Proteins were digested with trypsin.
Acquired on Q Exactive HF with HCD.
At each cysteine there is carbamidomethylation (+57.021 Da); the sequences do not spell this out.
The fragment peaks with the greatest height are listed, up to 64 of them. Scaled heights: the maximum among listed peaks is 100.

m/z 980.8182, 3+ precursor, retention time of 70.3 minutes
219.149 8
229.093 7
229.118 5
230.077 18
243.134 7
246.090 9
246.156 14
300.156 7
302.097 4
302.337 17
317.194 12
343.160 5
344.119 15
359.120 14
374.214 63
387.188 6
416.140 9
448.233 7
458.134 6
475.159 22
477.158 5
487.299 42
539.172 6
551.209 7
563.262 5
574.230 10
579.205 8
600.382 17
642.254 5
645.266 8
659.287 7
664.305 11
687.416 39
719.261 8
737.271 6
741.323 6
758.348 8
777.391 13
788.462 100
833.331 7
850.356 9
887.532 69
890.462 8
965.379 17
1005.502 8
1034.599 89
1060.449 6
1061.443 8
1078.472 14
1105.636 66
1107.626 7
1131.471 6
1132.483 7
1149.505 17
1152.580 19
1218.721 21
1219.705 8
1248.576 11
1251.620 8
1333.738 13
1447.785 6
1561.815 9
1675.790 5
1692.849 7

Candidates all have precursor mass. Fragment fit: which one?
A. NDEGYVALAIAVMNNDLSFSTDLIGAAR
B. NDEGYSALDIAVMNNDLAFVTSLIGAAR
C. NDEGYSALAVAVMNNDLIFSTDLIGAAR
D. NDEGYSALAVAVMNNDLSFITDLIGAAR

B, i.e. NDEGYSALDIAVMNNDLAFVTSLIGAAR. Looking at matched b and y ions, we get 9 for A, 24 for B, 11 for C and 11 for D.

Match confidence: near certain, 99%
Ions assigned:
m/z 229.093: internal-NN
m/z 229.118: internal-LD
m/z 230.077: b2+
m/z 246.090: internal-MN
m/z 246.156: y2+
m/z 300.156: internal-ALD
m/z 302.097: internal-DEG
m/z 317.194: y3+
m/z 343.160: internal-NDL
m/z 344.119: internal-NND
m/z 359.120: b3+
m/z 374.214: y4+
m/z 387.188: internal-SALD
m/z 416.140: b4+
m/z 475.159: internal-MNND
m/z 487.299: y5+
m/z 551.209: a5+
m/z 579.205: b5+
m/z 600.382: y6+
m/z 687.416: y7+
m/z 719.261: b7-H2O+
m/z 737.271: b7+
m/z 788.462: y8+
m/z 833.331: b8-NH3+
m/z 850.356: b8+
m/z 887.532: y9+
m/z 965.379: b9+
m/z 1034.599: y10+
m/z 1060.449: b10-H2O+
m/z 1061.443: b10-NH3+
m/z 1078.472: b10+
m/z 1105.636: y11+
m/z 1132.483: b11-NH3+
m/z 1149.505: b11+
m/z 1218.721: y12+
m/z 1248.576: b12+
m/z 1333.738: y13+
m/z 1447.785: y14+
m/z 1561.815: y15+